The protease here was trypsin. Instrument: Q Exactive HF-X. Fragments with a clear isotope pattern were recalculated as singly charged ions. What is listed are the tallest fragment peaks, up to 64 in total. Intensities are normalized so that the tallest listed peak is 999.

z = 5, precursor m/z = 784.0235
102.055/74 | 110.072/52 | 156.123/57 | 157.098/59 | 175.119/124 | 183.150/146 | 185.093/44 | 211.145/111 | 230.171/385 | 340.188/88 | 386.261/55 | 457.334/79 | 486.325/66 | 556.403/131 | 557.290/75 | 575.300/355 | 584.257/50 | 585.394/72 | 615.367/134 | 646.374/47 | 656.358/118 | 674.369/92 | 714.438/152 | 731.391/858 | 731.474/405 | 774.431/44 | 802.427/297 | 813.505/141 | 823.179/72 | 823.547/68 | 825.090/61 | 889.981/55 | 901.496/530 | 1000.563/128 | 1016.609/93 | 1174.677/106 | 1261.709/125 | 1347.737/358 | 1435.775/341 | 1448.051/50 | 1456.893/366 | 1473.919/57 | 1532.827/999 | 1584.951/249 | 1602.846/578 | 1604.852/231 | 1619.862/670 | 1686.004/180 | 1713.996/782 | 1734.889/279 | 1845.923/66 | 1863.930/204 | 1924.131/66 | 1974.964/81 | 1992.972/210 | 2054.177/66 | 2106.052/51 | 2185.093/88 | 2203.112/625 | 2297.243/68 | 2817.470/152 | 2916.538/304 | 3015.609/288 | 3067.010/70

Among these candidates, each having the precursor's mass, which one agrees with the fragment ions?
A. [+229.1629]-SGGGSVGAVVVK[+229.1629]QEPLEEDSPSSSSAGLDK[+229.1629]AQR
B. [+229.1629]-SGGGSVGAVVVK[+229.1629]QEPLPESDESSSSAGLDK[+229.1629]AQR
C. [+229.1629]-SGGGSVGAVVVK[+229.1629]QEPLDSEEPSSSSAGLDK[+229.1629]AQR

The answer is A, [+229.1629]-SGGGSVGAVVVK[+229.1629]QEPLEEDSPSSSSAGLDK[+229.1629]AQR. Matched b and y ions by option: 27 for A, 22 for B and 23 for C.

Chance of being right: 0.99
Ions assigned:
- 175.119: y1 +R
- 731.474: y4 +K[+229.1629]AQ
- 1016.609: y7 +GLD
- 1174.677: y9 +SA
- 1261.709: y10 +S
- 1435.775: y12 +SS
- 1532.827: y13 +P
- 1619.862: y14 +S
- 1734.889: y15 +D
- 1863.930: y16 +E
- 1992.972: y17 +E
- 2106.052: y18 +L
- 2203.112: y19 +P
- 2817.470: y22 +K[+229.1629]QE
- 2916.538: y23 +V
- 3015.609: y24 +V
- 575.300: b5
- 674.369: b6 +V
- 731.391: b7 +G
- 802.427: b8 +A
- 901.496: b9 +V
- 1000.563: b10 +V
- 1456.893: b12 +VK[+229.1629]
- 1584.951: b13 +Q
- 1713.996: b14 +E
- 1924.131: b16 +PL
- 2297.243: b19 +EED
- 1602.846: y14-NH3
- 1845.923: y16-H2O
- 1974.964: y17-H2O
- 2185.093: y19-H2O
- 557.290: b5-H2O
- 656.358: b6-H2O
- 646.374: a6
- 774.431: a8
- 1686.004: a14
- 157.098: internal-VG
- 183.150: internal-PL-CO
- 185.093: internal-SP
- 211.145: internal-PL
- 340.188: internal-EPL
- 457.334: internal-VK[+229.1629]
- 486.325: internal-K[+229.1629]Q
- 556.403: internal-VVK[+229.1629]
- 584.257: internal-PLEED
- 585.394: internal-VK[+229.1629]Q
- 615.367: internal-K[+229.1629]QE
- 714.438: internal-VK[+229.1629]QE
- 102.055: imm. E
- 230.171: whole tag